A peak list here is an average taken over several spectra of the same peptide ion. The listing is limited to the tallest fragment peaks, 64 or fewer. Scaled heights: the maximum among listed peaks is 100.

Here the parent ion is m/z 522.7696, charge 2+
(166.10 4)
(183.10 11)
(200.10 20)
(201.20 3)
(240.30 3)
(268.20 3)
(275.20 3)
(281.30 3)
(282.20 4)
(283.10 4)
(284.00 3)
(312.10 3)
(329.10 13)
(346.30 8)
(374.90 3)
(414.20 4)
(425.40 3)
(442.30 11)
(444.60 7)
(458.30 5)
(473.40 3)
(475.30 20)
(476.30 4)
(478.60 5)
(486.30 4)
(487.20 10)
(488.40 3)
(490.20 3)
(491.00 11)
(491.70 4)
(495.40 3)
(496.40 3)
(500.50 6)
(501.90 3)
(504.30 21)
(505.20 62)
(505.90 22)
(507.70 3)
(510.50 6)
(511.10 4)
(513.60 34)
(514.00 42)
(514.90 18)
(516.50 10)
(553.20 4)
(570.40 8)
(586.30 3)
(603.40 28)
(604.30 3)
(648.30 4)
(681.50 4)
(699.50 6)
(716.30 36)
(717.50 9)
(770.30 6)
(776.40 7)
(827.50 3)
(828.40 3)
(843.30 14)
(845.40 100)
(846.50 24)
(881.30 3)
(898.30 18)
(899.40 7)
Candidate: AQELQEAQK
Confidence: secure, 99%
PTMs: none; Bonds covered: 8 of 8
Ions assigned:
m/z 275.20: y2 +QK
m/z 346.30: y3 +A
m/z 475.30: y4 +E
m/z 603.40: y5 +Q
m/z 716.30: y6 +L
m/z 845.40: y7 +E
m/z 487.20: y8^2 +Q
m/z 200.10: b2 +AQ
m/z 329.10: b3 +E
m/z 442.30: b4 +L
m/z 570.40: b5 +Q
m/z 770.30: b7 +EA
m/z 898.30: b8 +Q
m/z 458.30: y4-NH3
m/z 586.30: y5-NH3
m/z 827.50: y7-H2O
m/z 183.10: b2-NH3
m/z 312.10: b3-NH3
m/z 553.20: b5-NH3
m/z 514.00: parent-H2O^2
m/z 476.30: y4 M+1
m/z 604.30: y5 M+1
m/z 846.50: y7 M+1
m/z 899.40: b8 M+1

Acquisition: The origin of the sample is Schizosaccharomyces pombe. MS2 fragmentation method: CID. Fragment tolerance: 0.5 m/z.